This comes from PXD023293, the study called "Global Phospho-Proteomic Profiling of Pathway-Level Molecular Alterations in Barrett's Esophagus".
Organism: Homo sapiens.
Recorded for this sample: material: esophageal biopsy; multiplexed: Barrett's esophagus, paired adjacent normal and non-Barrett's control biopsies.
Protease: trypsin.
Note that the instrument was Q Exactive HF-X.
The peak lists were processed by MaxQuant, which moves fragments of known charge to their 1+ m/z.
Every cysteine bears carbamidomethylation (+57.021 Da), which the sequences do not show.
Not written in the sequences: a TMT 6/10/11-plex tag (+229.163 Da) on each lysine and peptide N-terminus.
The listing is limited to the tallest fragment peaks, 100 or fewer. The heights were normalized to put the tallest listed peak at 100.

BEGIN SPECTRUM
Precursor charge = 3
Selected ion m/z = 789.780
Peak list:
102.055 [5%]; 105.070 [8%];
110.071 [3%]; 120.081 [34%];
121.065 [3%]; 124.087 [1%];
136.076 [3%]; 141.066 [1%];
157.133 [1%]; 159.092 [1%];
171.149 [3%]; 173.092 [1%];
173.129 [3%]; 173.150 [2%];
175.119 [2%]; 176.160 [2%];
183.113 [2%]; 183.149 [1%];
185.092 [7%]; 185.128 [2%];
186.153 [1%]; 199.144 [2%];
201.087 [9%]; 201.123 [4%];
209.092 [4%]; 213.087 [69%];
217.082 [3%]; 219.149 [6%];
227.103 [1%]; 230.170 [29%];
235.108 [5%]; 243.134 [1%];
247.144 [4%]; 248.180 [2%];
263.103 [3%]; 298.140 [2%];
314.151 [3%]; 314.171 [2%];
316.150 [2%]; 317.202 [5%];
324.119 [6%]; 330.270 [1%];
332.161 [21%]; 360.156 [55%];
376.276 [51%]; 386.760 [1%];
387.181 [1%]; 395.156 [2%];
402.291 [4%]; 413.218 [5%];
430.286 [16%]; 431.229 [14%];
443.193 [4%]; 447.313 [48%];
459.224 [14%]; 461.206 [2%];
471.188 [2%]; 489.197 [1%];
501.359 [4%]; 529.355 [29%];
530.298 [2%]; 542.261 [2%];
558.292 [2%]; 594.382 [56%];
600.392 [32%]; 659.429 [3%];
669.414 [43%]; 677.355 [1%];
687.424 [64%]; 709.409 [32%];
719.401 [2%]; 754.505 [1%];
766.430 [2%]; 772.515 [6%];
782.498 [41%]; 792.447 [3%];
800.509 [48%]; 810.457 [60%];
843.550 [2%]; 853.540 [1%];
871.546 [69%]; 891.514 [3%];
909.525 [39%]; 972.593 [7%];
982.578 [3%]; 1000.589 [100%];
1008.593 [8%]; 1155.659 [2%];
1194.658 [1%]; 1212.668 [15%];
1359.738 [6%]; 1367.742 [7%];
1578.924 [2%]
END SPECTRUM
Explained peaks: 376.276 (y1 +K), 447.313 (y2 +A), 594.382 (y3 +F), 709.409 (y4 +D), 810.457 (y5 +T), 909.525 (y6 +V), 1008.593 (y7 +V), 1155.659 (y8 +F), 1367.742 (y10 +PD), 317.202 (b1 +S), 430.286 (b2 +L), 529.355 (b3 +V), 600.392 (b4 +A), 687.424 (b5 +S), 800.509 (b6 +L), 871.546 (b7 +A), 1000.589 (b8 +E), 1212.668 (b10 +PD), 1359.738 (b11 +F), 792.447 (y5-H2O), 891.514 (y6-H2O), 669.414 (b5-H2O), 782.498 (b6-H2O), 853.540 (b7-H2O), 982.578 (b8-H2O), 1194.658 (b10-H2O), 402.291 (a2), 501.359 (a3), 659.429 (a5), 772.515 (a6), 843.550 (a7), 972.593 (a8), 157.133 (LA-CO internal), 171.149 (VV-CO internal), 173.092 (AE-CO internal), 173.129 (SL-CO internal), 183.113 (SL-H2O internal), 185.092 (PD-CO internal), 185.128 (LA internal), 199.144 (VV internal), 201.087 (AE internal), 201.123 (SL internal), 209.092 (EP-H2O internal), 213.087 (PD internal), 217.082 (TD internal), 219.149 (FV-CO internal), 227.103 (EP internal), 235.108 (DF-CO internal), 247.144 (FV internal), 263.103 (DF internal), 298.140 (AEP internal), 314.171 (LAE internal), 316.150 (VTD internal), 360.156 (PDF internal), 459.224 (PDFV internal), 489.197 (EPDF internal), 558.292 (PDFVV internal), 102.055 (E immonium), 120.081 (F immonium), 230.170 (tag ion)
Best match: SLVASLAEPDFVVTDFAK (confidence 99%)
Modified residues: only the fixed ones
Monoisotopic mass: 2366.3139 Da
Bond coverage: 16 of 17
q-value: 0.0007
Taxon: Homo sapiens
Order not fixed by the main ion series: P9-D10